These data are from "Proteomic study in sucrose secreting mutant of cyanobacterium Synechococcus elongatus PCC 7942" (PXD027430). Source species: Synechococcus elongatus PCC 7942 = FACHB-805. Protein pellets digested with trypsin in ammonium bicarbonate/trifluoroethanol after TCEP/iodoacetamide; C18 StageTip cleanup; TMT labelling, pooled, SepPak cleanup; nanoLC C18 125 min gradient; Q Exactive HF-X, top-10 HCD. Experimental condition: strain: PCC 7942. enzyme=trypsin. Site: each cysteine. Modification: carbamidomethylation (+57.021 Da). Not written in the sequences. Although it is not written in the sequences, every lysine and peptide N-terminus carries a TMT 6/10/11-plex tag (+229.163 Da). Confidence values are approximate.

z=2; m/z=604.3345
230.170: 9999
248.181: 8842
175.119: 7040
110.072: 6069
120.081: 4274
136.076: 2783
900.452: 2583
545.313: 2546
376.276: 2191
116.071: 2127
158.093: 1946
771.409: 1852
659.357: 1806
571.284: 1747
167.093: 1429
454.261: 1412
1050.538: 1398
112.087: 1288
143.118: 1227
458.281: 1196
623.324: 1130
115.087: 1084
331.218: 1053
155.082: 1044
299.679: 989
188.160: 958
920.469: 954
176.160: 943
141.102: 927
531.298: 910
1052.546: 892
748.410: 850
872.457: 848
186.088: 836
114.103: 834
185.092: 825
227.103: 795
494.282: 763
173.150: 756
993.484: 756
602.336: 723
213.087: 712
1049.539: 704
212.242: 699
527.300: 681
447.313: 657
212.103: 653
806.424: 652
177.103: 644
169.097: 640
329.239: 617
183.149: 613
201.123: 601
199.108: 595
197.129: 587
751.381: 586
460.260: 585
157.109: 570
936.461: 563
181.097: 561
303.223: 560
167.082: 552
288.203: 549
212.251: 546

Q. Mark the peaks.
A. y(1) at 175.12, y(2) at 288.20, y(7) at 748.41, b(1) at 331.22, b(2) at 460.26, b(3) at 531.30, b(4) at 602.34, b(5) at 659.36, b(6) at 806.42, b(7) at 920.47, y(1)-H2O at 157.11, y(1)-NH3 at 158.09, a(1) at 303.22, imm R-NH3 at 112.09, imm F at 120.08, tag ion at 230.17

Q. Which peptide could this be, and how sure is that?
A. TEAAGFNLR
Match confidence: very high, 99%

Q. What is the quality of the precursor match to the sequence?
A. The mass error is -1.3 ppm, as the calculated m/z is 604.3353.

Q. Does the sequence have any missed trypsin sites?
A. Zero missed sites.